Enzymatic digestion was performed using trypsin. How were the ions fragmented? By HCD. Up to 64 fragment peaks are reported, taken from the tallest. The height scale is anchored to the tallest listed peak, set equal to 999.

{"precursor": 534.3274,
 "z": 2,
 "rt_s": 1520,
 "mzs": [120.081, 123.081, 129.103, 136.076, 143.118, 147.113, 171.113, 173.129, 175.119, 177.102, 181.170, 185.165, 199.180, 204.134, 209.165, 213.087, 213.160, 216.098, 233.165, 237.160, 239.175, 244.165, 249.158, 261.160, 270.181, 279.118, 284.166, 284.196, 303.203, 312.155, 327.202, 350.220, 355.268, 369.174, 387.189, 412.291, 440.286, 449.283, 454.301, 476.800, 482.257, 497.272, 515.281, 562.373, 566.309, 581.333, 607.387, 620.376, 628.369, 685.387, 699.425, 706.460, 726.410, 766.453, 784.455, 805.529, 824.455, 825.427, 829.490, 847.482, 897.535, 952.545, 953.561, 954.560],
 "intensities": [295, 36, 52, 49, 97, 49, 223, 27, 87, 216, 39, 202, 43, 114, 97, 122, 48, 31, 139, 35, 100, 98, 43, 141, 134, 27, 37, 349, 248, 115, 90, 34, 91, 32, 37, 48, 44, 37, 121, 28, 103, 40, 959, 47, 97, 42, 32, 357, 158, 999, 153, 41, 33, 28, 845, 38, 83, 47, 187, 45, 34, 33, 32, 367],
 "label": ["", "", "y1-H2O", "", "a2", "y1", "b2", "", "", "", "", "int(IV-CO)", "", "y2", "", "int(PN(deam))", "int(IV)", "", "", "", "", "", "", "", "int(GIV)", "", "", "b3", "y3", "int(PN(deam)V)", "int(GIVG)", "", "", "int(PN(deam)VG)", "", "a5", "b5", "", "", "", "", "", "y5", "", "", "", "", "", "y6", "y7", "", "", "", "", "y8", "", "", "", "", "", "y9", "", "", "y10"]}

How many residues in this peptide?
11 amino acid residues.

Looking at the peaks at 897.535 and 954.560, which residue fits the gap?
The interval measures 57.025 and matches glycine (G), residue mass 57.021.

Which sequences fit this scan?
IGIVGLPN(deam)VGK - 99%